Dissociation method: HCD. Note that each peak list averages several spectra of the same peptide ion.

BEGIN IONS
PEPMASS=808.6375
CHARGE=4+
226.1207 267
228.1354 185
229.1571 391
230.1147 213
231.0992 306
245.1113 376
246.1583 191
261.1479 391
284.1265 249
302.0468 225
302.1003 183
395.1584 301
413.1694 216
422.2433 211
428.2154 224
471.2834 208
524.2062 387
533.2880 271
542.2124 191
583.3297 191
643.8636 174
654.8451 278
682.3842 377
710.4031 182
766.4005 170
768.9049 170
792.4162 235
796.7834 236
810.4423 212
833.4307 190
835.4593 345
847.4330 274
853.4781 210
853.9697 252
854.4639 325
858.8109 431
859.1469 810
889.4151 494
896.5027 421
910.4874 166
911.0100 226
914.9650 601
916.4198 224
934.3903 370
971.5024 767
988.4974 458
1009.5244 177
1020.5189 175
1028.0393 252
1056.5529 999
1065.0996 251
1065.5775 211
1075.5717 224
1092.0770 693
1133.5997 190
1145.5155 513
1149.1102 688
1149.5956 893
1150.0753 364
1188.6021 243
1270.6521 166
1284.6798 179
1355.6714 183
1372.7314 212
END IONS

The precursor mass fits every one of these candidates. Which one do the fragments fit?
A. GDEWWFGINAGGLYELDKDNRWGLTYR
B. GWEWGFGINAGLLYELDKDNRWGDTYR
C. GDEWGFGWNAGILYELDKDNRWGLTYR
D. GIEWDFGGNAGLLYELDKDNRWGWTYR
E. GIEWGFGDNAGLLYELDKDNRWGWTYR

Choice C, GDEWGFGWNAGILYELDKDNRWGLTYR. Matched b and y ions by option: 10 for A, 1 for B, 16 for C, 0 for D and 0 for E.

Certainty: very strong
Explained peaks: 302.1003 -> b3, 533.2880 -> y8++, 654.8451 -> y10++, 766.4005 -> y19+++, 768.9049 -> y12++, 833.4307 -> y13++, 847.4330 -> y21+++, 914.9650 -> y14++, 971.5024 -> y15++, 1020.5189 -> y25+++, 1028.0393 -> y16++, 1056.5529 -> y17++, 1065.5775 -> y8, 1092.0770 -> y18++, 1149.1102 -> y19++, 1149.5956 -> y19++ iso1, 1270.6521 -> y21++